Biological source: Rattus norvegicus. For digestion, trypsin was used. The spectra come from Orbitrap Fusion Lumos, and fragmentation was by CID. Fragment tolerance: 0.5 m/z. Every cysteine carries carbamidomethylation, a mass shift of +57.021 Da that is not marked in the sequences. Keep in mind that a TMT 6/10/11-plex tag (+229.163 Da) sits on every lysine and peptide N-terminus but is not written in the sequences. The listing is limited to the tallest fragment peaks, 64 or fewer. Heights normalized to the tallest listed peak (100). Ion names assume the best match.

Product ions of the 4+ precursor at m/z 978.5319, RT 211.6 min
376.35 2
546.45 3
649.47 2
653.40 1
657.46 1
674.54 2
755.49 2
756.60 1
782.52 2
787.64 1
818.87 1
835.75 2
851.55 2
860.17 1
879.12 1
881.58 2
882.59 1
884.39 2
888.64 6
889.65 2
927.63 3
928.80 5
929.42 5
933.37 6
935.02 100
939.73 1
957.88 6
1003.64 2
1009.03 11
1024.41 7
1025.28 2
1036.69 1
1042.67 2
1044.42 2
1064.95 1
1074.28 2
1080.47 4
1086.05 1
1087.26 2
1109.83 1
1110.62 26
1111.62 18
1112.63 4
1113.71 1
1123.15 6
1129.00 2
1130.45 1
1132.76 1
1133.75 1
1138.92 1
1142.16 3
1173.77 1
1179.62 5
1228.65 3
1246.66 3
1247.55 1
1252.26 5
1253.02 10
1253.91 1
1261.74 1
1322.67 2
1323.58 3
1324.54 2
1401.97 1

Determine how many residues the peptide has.
Residue count: 26.

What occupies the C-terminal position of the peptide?
K, that is, lysine.

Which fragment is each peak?
376.35 [y1 +K], 546.45 [y3 +GL], 888.64 [y6 +TLQ], 935.02 [y19³⁺], 1110.62 [b7], 889.65 [y6 iso1], 1111.62 [b7 iso1]

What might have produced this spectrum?
FFEEVNDPAKNDSLEKVEEDTLQGLK
Confidence: 0.99
Not ruled out: nothing close